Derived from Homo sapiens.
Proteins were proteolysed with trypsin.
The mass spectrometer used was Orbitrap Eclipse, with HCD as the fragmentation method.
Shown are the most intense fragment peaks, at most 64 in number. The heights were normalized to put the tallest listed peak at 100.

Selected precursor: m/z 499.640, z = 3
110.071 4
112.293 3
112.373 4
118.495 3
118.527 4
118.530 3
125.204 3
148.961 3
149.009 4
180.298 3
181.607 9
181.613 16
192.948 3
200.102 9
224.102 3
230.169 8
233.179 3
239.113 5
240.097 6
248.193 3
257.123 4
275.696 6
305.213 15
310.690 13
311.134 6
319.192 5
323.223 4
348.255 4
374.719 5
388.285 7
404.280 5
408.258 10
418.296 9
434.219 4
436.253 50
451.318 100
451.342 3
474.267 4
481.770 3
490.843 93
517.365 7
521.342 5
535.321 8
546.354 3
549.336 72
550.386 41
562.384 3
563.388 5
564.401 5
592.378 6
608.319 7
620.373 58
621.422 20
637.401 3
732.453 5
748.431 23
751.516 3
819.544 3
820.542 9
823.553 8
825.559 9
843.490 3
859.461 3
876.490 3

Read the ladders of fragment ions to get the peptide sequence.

Converting the precursor at m/z 499.640 (3+) to neutral mass gives 1495.898 Da.

y series | from C-terminus | start H2O + H+ (19.018):
y1 451.318: +432.300 = K(+304.21)
y2 550.386: +99.068 = V
y3 621.422: +71.036 = A
Final y -> MH+: 875.48 = an unresolved gap

b ladder (N-terminus first), start = proton (1.007):
b1 436.253: +435.246 = M with the terminal +304.21
b2 549.336: +113.083 = L/I
b3 620.373: +71.037 = A
b4 748.431: +128.058 = Q
b5 876.490: +128.059 = Q
Remainder from the last b ion to MH+ minus water: 602.40 = an unresolved gap

The assignment is [TMTpro]-MLAQQAVK[TMTpro], and calculation gives its mass as 1495.904 Da. The mass differences alone cannot distinguish L from I.

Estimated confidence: secure
Labelled peaks: 200.102 -> internal AQ; 257.123 -> internal QQ; 275.696 -> y2²⁺; 305.213 -> whole tag; 408.258 -> a1; 436.253 -> b1; 451.318 -> y1; 521.342 -> a2; 549.336 -> b2; 550.386 -> y2; 592.378 -> a3; 620.373 -> b3; 621.422 -> y3; 732.453 -> y4-NH3; 748.431 -> b4; 859.461 -> b5-NH3; 876.490 -> b5